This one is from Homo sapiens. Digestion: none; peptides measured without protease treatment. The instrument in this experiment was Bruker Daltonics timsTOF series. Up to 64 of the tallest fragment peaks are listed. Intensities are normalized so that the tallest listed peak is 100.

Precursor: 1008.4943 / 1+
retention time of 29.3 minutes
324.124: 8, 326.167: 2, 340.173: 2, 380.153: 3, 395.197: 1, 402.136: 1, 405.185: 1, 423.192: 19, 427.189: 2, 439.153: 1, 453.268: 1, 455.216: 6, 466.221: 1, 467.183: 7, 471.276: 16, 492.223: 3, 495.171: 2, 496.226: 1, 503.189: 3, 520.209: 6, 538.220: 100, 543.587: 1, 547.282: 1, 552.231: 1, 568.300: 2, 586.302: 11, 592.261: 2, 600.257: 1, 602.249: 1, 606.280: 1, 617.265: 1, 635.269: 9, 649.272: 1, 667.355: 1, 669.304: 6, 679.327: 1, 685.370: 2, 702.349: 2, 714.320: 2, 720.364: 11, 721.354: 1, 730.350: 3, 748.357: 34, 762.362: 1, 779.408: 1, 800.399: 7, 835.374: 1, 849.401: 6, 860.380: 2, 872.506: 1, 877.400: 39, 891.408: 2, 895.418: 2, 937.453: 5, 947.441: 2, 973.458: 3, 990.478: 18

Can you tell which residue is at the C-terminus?
L/I = leucine or isoleucine.

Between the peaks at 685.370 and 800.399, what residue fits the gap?
They sit 115.029 apart, and that matches aspartate (D) (residue mass 115.027).

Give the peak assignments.
538.220 = b5; 877.400 = b8; 748.357 = b7; 423.192 = b4; 990.478 = p-H2O; 471.276 = y4; 720.364 = a7; 586.302 = y5; 635.269 = b6; 324.124 = b3; 800.399 = y7; 467.183 = int HDVD; 455.216 = int DPIE; 520.209 = b5-H2O; 849.401 = a8; 937.453 = y8; 730.350 = b7-H2O; 685.370 = y6; 326.167 = int DPI; 568.300 = y5-H2O; 405.185 = b4-H2O; 395.197 = a4; 453.268 = y4-H2O; 667.355 = y6-H2O; 617.265 = b6-H2O

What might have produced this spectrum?
AHDVDPIEL
Posterior probability: 99%
Lower-ranked matches: none in contention

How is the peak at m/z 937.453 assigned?
mz=937.453; ion=y8; description=the last 8 residues (HDVDPIEL), charge 1+